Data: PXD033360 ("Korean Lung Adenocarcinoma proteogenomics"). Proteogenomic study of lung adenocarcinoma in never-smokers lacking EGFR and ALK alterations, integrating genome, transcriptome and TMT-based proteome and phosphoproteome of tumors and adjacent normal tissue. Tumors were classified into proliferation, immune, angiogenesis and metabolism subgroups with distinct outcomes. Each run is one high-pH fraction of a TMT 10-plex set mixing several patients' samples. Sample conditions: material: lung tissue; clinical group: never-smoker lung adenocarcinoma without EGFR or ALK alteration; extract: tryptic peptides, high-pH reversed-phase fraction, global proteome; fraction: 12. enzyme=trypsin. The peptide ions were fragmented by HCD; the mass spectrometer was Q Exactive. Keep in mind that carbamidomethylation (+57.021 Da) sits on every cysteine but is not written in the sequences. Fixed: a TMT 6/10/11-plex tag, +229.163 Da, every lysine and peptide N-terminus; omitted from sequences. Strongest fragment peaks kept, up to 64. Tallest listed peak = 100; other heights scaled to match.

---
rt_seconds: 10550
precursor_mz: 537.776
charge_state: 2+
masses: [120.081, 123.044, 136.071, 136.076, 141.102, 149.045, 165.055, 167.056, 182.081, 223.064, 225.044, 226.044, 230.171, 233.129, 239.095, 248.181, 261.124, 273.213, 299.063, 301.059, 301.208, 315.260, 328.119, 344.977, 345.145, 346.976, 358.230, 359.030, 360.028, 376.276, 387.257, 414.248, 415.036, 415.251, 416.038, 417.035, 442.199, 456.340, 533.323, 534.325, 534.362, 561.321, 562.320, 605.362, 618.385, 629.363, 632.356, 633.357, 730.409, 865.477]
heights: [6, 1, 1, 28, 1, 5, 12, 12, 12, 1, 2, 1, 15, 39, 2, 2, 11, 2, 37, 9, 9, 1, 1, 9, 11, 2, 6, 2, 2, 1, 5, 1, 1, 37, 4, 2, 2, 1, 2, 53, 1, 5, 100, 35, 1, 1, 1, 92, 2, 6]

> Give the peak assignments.
120.081 = immonium F; 136.076 = immonium Y; 182.081 = y1; 230.171 = cleaved tag; 233.129 = int(PY-CO); 261.124 = int(PY); 273.213 = a1; 301.208 = b1; 345.145 = y2; 358.230 = b2; 387.257 = a3; 415.251 = b3; 442.199 = y3; 534.325 = a4; 562.320 = b4; 605.362 = a5; 633.357 = b5; 730.409 = b6

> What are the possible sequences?
AGGFAPYY
Certainty: near certain

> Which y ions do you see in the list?
y1, y2 and y3.

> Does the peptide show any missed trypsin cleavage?
There are none.

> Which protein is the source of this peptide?
Collagen alpha-1(III) chain (COL3A1, P02461), residues 1213 to 1220.

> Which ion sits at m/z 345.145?
m/z 345.145, ion y2, the last 2 residues (YY), charge 1+.